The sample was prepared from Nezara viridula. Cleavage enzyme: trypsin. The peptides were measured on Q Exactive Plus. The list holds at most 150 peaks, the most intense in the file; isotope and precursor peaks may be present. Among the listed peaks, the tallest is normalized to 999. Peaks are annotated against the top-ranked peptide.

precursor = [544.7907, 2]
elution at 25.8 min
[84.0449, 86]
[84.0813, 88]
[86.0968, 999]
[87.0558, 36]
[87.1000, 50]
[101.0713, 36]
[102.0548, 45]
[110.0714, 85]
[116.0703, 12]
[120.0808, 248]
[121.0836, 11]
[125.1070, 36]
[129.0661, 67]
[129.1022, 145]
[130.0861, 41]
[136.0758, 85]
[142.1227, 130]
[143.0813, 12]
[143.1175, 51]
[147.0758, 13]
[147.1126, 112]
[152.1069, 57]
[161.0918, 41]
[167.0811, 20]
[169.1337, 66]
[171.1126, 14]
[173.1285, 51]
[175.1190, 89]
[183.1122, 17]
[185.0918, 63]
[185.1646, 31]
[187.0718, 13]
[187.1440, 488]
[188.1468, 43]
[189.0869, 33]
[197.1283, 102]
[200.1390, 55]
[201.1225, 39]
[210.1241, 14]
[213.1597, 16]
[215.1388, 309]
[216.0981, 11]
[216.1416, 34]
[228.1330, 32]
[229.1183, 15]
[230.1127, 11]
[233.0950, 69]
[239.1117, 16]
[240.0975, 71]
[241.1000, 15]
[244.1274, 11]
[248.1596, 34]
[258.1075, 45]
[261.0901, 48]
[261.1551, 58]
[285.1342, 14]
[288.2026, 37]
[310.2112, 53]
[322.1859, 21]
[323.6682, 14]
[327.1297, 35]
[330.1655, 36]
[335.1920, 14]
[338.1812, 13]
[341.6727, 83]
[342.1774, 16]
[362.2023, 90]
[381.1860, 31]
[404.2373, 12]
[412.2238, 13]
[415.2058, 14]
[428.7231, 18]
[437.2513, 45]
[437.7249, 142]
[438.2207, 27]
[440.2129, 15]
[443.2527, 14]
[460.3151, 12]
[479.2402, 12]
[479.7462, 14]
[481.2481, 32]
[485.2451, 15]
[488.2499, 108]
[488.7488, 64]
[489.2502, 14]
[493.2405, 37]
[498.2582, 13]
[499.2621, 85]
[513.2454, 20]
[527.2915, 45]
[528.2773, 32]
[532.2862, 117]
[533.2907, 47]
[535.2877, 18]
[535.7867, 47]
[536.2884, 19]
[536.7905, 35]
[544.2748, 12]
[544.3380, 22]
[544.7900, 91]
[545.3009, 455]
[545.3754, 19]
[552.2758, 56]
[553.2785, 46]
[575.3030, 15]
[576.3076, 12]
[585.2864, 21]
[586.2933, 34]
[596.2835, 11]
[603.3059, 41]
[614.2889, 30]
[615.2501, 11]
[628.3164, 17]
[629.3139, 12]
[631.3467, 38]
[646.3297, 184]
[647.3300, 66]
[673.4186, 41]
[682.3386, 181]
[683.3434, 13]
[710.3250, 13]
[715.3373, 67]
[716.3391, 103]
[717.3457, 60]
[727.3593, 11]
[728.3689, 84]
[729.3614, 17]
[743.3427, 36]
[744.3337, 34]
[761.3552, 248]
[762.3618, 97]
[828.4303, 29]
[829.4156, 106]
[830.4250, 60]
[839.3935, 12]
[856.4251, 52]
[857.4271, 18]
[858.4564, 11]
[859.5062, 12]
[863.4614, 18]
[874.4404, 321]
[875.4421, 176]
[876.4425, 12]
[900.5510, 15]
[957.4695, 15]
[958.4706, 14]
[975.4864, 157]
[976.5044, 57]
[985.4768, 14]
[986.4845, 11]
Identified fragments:
y1: 147.1126
y2: 261.1551
y3: 362.2023
y4: 499.2621
y5: 646.3297
y5 2+: 323.6682
y6: 761.3552
y6 2+: 381.1860
y7: 874.4404
y7 2+: 437.7249
y8: 975.4864
y8 2+: 488.2499
b2: 215.1388
b4: 443.2527
b7: 828.4303
y1-H2O: 129.1022
y1-NH3: 130.0861
y2-NH3: 244.1274
y4-H2O: 481.2481
y5-H2O: 628.3164
y6-H2O: 743.3427
y6-NH3: 744.3337
y7-H2O: 856.4251
y7-H2O 2+: 428.7231
y8-H2O: 957.4695
y8-H2O 2+: 479.2402
b2-H2O: 197.1283
b3-H2O: 310.2112
a2: 187.1440
p-H2O 2+: 535.7867
p 2+: 544.7900
LD-CO internal: 201.1225
TN internal: 216.0981
LD internal: 229.1183
HT internal: 239.1117
FH internal: 285.1342
TLD internal: 330.1655
LDFH internal: 513.2454
imm. K-NH3: 84.0813
imm. L/I: 86.0968
imm. N: 87.0558
imm. H: 110.0714
imm. F: 120.0808
imm. L/I iso1: 87.1000
imm. F iso1: 121.0836
a2 iso1: 188.1468
b2 iso1: 216.1416
y8 2+ iso1: 488.7488
y8 2+ iso2: 489.2502
p-H2O 2+ iso1: 536.2884
y5-H2O iso1: 629.3139
y5 iso1: 647.3300
y6 iso1: 762.3618
y7-H2O iso1: 857.4271
y7 iso1: 875.4421
y7 iso2: 876.4425
y8-H2O iso1: 958.4706
First choice: LTLDFHTNK (99%)
Chemical formula: C49H77N13O15
Monoisotopic mass: 1087.5662 Da
Precursor mass error: +0.6 ppm
Bond coverage: 8 of 8
Measured neutral mass: 1087.567 Da
Order not shown by the fragments: none